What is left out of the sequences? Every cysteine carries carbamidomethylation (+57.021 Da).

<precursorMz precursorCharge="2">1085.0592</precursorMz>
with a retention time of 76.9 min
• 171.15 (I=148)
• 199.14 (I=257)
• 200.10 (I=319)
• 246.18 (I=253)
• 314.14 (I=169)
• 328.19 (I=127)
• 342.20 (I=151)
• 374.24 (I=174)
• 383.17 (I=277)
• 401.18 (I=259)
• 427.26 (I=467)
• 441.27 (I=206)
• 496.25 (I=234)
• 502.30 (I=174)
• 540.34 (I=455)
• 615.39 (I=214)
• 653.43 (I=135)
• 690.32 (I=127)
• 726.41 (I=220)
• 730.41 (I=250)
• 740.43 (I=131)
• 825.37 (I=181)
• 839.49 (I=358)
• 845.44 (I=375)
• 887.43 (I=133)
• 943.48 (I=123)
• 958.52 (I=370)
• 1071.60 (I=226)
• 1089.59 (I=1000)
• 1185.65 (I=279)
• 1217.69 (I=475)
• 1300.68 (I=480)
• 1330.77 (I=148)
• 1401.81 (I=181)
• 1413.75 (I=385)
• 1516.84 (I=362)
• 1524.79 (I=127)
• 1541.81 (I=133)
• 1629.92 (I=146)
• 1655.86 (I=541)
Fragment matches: 1655.86 = y14; 1300.68 = y11; 1413.75 = y12; 845.44 = y7; 958.52 = y8; 200.10 = b2; 1185.65 = y10; 383.17 = b4-18; 401.18 = b4; 246.18 = y2; 730.41 = y6; 496.25 = b5-18; 1071.60 = y9; 615.39 = y5; 374.24 = y3; 502.30 = y4; 314.14 = b3; 342.20 = int(LLD); 1541.81 = y13; 1524.79 = y13-17
Best candidate: AQNSINQLDNLLDDLQQVK (confidence 0.99)
PTMs: none; Chemical formula: C91H153N27O34; Calculated monoisotopic mass: 2168.1073 Da; Precursor mass error: -1.6 ppm; Intensity explained: 50%; Bond coverage: 16 of 18; Protein match: Uncharacterized protein (PSYICH_LOCUS12632, A0A9P0D0I9); Residues: 138-156; Organism: Psylliodes chrysocephalus; Neutral mass: 2168.104 Da; Order not shown by the fragments: A1-Q2, V18-K19

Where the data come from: The sample originates from Psylliodes chrysocephalus. Sample conditions: material: whole body, adult females (pool of 4). The peptides result from digestion with trypsin. The instrument was Q Exactive, and the fragmentation method was HCD.